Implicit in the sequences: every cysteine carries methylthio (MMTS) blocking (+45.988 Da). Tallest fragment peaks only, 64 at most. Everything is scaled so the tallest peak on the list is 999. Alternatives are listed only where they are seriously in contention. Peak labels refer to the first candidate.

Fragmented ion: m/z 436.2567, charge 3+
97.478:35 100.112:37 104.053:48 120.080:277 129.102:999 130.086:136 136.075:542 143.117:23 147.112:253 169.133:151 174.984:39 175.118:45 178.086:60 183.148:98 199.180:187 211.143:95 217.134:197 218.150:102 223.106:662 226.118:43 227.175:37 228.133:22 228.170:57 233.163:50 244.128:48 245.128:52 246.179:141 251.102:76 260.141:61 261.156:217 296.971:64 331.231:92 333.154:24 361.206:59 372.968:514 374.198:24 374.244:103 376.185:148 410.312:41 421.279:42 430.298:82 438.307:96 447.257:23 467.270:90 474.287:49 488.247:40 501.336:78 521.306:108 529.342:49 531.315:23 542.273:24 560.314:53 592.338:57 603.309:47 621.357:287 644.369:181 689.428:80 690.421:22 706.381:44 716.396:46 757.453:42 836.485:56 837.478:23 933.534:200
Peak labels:
| m/z | ion |
|---|---|
| 147.11 | y(1) |
| 261.16 | y(2) |
| 374.24 | y(3) |
| 521.31 | y(4) |
| 592.34 | y(5) |
| 706.38 | y(6) |
| 228.17 | b(2) |
| 438.31 | b(4) |
| 933.53 | b(8) |
| 467.27 | b(8)^2+ |
| 129.10 | y(1)-18 |
| 130.09 | y(1)-17 |
| 244.13 | y(2)-17 |
| 211.14 | b(2)-17 |
| 421.28 | b(4)-17 |
| 410.31 | a(4) |
| 333.15 | internal NAF |
| 488.25 | internal PIYN |
| 120.08 | imm F |
| 136.08 | imm Y |
Proposed peptide: KVPIYNAFINK (confidence 99%)
Modifications: none | Theoretical neutral mass: 1305.7445 Da | Precursor error: +2.9 ppm | Cleavages seen: 8 of 10 | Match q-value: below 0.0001 | Source protein: U3 small nucleolar RNA-associated protein 5 (UTP5, Q04177) | Position in protein: 288-298 | Protein's organism: Saccharomyces cerevisiae | Neutral mass: 1305.748 Da | Residues whose order the peaks leave open: K1-V2, P3-I4

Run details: Taxon: Saccharomyces cerevisiae. Yeast grown in YPD to mid-log phase and lysed by cryogrinding with NEM. Lysate was native or urea-denatured, then pulled down with OtUBD or control resin and eluted with glycine pH 2.5. Proteins were MMTS-alkylated, trypsin-digested and analysed by LC-MS/MS on a Q Exactive. Sample conditions: material: whole cell lysate, affinity pulldown eluate; medium: YPD; time: mid-exponential phase. The protease here was trypsin. MS instrument: Q Exactive.